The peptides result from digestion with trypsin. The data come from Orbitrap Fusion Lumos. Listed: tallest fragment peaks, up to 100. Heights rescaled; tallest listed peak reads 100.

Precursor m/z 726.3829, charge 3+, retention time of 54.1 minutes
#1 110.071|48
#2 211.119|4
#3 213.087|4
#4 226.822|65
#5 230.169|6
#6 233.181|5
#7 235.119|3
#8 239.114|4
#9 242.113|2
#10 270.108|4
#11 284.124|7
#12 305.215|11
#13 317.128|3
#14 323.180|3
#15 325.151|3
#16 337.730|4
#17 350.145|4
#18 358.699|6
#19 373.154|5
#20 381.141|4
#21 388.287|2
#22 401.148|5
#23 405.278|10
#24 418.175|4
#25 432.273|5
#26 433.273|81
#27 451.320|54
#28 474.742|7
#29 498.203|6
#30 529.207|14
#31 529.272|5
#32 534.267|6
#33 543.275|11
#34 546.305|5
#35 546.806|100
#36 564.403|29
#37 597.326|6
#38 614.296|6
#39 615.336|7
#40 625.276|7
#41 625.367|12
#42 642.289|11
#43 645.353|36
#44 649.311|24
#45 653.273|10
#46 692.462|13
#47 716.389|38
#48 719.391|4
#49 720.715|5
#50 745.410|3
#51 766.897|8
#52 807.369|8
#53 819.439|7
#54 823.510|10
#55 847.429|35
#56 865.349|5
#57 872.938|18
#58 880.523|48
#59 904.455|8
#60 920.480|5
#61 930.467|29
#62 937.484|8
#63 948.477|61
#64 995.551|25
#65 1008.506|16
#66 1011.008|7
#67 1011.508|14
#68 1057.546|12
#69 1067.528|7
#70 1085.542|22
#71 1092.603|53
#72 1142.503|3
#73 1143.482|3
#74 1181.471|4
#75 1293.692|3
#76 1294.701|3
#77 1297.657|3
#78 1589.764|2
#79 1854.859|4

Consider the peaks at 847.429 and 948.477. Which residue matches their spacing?
The interval measures 101.048 and matches threonine (T), residue mass 101.048.

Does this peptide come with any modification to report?
The answer is yes: a TMTpro tag on the N-terminus and a TMTpro tag on K14.

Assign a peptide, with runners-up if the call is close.
[+304.2071]-QPDAMTHPDGMQIK[+304.2071], 99%

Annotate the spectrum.
y1 at 451.320, y2 at 564.403, y3 at 692.462, y4 at 823.510, y5 at 880.523, y6 at 995.551, y7 at 1092.603, y7++ at 546.806, y8++ at 615.336, y11++ at 766.897, y13++ at 872.938, b1 at 433.273, b3 at 645.353, b4 at 716.389, b5 at 847.429, b6 at 948.477, b7 at 1085.542, b7++ at 543.275, b9++ at 649.311, b12++ at 807.369, b6-H2O at 930.467, b7-H2O at 1067.528, b7-H2O++ at 534.267, a1 at 405.278, a5 at 819.439, a6 at 920.480, a7 at 1057.546, internal TH-CO at 211.119, internal PD at 213.087, internal HP at 235.119, internal TH at 239.114, internal PDG at 270.108, internal PDA at 284.124, internal GMQ at 317.128, internal HPD at 350.145, internal PDGM at 401.148, internal PDGMQ at 529.207, internal PDGMQI at 642.289, internal PDAMTH at 653.273, Imm-H at 110.071, cleaved tag at 305.215